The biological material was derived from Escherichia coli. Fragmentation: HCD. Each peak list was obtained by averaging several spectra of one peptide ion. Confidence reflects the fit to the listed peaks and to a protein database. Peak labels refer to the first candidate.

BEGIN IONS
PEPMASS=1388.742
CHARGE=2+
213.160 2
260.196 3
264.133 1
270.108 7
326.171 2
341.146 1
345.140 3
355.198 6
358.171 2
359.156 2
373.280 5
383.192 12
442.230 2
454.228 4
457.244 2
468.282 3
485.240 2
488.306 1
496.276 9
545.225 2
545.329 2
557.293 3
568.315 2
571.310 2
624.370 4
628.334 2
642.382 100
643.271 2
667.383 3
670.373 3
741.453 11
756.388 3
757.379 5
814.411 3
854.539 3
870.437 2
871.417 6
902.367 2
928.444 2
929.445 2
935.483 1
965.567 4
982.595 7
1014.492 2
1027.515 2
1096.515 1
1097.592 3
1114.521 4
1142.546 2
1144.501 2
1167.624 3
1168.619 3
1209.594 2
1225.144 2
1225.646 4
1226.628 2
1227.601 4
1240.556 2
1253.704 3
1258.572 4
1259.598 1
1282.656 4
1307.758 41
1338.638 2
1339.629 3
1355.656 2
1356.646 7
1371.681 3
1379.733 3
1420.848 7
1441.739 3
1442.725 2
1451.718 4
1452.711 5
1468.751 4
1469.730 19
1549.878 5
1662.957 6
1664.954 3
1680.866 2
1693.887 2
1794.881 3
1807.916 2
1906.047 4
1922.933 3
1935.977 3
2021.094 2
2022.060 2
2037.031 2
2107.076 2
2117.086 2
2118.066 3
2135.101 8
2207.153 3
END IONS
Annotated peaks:
213.160	b2
260.196	y2
270.108	PGD internal
326.171	PID internal
358.171	NDK internal
373.280	y3
383.192	PGDI internal
442.230	b4
454.228	PIDQ internal
488.306	y4
496.276	PGDII internal
545.329	y5
624.370	y6-H2O
642.382	y6
741.453	y7
756.388	b7
854.539	y8
871.417	b8
928.444	b9
929.445	b9 M+1
965.567	y9-NH3
982.595	y9
1096.515	b10-H2O
1114.521	b10
1209.594	b11-H2O
1225.646	y22²⁺
1227.601	b11
1282.656	y23²⁺
1307.758	y12
1338.638	b12-H2O
1339.629	b12-NH3
1356.646	b12
1379.733	p-H2O²⁺
1420.848	y13
1441.739	a13
1442.725	a13 M+1
1451.718	b13-H2O
1452.711	b13-NH3
1469.730	b13
1549.878	y14
1662.957	y15
1794.881	b16
1906.047	y17
1922.933	b17
2021.094	y18
2117.086	b19-H2O
2118.066	b19-NH3
2135.101	b19
2207.153	y20
Likeliest peptide: VINDKGEN(+0.98)GWLEIPIDQLVPGDIIK
Conf.: probable, 90%
Other contenders: VIN(+0.98)DKGENGWLEIPIDQLVPGDIIK - unlikely, 5%
These differ only in where the modification sits.
Mods: deamidation on N8
Chemical formula: C126H202N30O40
Calculated mass: 2775.4695 Da
Explained intensity: 76%
Bond coverage: 19 of 24
Protein: Magnesium-transporting ATPase, P-type 1 (mgtA, P0ABB8)
Residues: 162-186
Species: Escherichia coli
Residues whose order the peaks leave open: V1-I2, G6-E7, P14-D16, I24-K25